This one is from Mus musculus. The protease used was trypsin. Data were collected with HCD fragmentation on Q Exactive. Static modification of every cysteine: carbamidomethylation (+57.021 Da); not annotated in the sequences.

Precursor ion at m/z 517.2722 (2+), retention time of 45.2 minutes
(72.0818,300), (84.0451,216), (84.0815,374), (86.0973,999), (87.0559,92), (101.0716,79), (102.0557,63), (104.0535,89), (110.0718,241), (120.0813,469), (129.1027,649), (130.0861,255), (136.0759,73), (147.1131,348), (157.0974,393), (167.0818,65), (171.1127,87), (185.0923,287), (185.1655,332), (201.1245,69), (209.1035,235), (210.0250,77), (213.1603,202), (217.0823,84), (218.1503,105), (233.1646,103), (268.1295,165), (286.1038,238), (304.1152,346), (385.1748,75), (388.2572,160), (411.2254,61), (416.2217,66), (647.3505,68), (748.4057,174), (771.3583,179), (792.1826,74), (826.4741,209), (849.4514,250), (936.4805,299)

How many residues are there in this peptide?
10 residues.

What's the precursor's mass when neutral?
1032.530 Da, from (m/z − 1.00728) × 2.

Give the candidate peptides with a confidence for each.
PSTTMQGLAK [high]

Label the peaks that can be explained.
147.11 is y1 | 218.15 is y2 | 388.26 is y4 | 647.35 is y6 | 748.41 is y7 | 849.45 is y8 | 936.48 is y9 | 185.09 is b2 | 129.10 is y1-H2O | 130.09 is y1-NH3 | 201.12 is y2-NH3 | 416.22 is y8-H2O^2 | 167.08 is b2-H2O | 268.13 is b3-H2O | 157.10 is a2 | 171.11 is internal-GL | 84.05 is imm(Q-NH3) | 84.08 is imm(K-NH3) | 86.10 is imm(L/I) | 101.07 is imm(Q) | 104.05 is imm(M)

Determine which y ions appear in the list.
y1, y2, y4, y6, y7, y8 and y9.